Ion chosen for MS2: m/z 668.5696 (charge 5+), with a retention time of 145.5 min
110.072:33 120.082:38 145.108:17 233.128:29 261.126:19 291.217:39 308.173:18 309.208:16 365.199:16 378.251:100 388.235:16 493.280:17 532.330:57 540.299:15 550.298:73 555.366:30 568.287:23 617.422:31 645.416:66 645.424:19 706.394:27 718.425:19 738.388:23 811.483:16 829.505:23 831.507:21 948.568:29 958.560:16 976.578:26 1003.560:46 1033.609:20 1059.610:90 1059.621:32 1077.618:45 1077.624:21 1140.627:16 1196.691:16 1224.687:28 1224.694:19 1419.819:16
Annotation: 378.251 is y2, 1059.610 is b7-H2O, 550.298 is y4, 645.416 is b3, 532.330 is b2, 1077.618 is b7, 291.217 is y1, 120.082 is imm(F), 110.072 is imm(H), 617.422 is a3, 233.128 is internal PY-CO, 1224.687 is b8, 706.394 is y6, 976.578 is b6, 829.505 is b5, 568.287 is internal PYIGH, 261.126 is internal PY, 308.173 is internal IGH, 145.108 is cleaved tag, 493.280 is y3, 1196.691 is a8, 811.483 is b5-H2O, 958.560 is b6-H2O
Sequence: (+144.10)-DK(+144.10)IPSFTFITSEPYIGHLGIQGVGDSK(+144.10)
Assignment confidence: about even
Not ruled out: (+144.10)-DK(+144.10)IPSFTFITSEPYLGHLGIQGVGDSK(+144.10) [about even]
Leucine and isoleucine cannot be told apart here.
Neutral mass: 3337.812 Da

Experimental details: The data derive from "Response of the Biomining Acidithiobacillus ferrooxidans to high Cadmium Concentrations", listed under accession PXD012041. The sample originates from Acidithiobacillus ferrooxidans ATCC 53993. The sample was digested using trypsin. Data acquired on TripleTOF 5600.